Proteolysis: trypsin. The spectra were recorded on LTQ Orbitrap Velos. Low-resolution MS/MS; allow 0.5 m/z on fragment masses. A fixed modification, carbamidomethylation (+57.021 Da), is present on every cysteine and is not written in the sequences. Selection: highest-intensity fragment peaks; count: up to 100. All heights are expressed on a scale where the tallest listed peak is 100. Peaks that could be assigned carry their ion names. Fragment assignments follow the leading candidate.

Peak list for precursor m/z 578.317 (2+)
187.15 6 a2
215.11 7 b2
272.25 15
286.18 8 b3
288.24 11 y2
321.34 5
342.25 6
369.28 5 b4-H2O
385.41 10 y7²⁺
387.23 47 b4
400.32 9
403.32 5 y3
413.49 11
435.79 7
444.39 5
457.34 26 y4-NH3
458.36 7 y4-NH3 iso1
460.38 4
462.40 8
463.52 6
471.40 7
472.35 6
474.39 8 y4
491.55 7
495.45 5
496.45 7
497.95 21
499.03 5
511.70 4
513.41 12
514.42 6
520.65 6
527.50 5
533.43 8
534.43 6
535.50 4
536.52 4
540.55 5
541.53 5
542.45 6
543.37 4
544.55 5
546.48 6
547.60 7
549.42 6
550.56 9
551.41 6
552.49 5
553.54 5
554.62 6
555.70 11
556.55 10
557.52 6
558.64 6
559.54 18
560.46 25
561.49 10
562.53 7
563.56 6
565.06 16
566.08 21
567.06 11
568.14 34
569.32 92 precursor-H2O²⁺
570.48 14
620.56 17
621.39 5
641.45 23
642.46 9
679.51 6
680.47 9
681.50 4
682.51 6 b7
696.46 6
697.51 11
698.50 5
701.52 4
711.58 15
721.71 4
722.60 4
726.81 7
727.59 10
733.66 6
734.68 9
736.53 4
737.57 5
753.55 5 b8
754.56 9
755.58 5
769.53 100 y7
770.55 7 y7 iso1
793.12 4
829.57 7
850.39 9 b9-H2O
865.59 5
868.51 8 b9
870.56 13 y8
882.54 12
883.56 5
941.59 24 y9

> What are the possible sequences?
DVATPVVADIR (very strong)

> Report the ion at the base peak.
The peak at m/z 769.53 is the ion y7, which here means the last 7 residues (PVVADIR), charge 1+.